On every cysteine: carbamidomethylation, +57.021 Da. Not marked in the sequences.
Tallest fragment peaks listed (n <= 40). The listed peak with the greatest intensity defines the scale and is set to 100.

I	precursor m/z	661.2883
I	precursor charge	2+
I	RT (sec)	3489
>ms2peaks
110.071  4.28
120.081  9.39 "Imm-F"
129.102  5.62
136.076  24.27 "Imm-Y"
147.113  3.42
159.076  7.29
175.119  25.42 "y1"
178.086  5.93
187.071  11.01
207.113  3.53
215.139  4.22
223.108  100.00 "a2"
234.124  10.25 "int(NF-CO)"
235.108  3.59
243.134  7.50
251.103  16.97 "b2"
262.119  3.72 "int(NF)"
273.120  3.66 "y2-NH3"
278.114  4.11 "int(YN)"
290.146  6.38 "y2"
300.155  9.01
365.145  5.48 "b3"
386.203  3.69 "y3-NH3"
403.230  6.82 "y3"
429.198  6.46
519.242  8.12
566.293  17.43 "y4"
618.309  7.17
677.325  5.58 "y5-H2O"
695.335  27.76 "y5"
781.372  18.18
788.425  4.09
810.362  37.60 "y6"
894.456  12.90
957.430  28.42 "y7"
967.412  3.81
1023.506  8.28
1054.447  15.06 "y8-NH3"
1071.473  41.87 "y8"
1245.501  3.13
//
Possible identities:
- SYNFDEYIDR: confident
Formula: C59H80N14O21; Calculated mass: 1320.5622 Da; Share of listed intensity explained: 74%; Bonds covered: 8 of 9; Measured neutral mass: 1320.562 Da; Stretches of unproven order: S1-Y2

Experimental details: Digest: trypsin. Mass spectrometer: Orbitrap Exploris 480. Fragmentation method: HCD.